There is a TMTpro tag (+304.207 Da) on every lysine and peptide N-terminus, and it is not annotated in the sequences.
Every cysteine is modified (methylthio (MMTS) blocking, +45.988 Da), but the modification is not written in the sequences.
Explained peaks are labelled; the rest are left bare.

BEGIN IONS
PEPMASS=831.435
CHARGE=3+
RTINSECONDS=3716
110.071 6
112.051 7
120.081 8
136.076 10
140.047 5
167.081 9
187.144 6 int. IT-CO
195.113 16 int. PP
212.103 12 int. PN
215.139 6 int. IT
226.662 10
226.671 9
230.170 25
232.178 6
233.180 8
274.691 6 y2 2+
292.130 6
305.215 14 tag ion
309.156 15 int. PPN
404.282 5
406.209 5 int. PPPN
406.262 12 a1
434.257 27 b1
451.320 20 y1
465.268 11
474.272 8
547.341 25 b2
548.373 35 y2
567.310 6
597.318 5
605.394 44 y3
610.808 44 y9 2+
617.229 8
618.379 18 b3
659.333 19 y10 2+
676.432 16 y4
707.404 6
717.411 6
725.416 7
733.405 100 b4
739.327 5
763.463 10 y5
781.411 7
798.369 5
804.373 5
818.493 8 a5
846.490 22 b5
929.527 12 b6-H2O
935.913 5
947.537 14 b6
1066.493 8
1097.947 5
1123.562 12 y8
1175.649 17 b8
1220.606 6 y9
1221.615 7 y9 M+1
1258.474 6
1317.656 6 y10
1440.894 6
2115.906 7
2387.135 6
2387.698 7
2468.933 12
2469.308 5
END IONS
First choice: ELADITLDPPPNCSAGPK, almost certain, 99%
Chemical formula: C96[13C]14H180N22[15N]4O34S2 | Calculated monoisotopic mass: 2491.2948 Da | Intensity explained: 68% | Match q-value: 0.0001 | Organism: Homo sapiens | Neutral mass: 2491.283 Da | Residues the ladder does not order: L7-D8, P11-C13

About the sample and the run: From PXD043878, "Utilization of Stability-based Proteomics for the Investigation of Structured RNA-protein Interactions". Sample origin: Homo sapiens. The sample: strain: LNCaP; material: nuclear lysate. Proteins were proteolysed with trypsin. MS/MS on Orbitrap Exploris 480, fragmentation by HCD.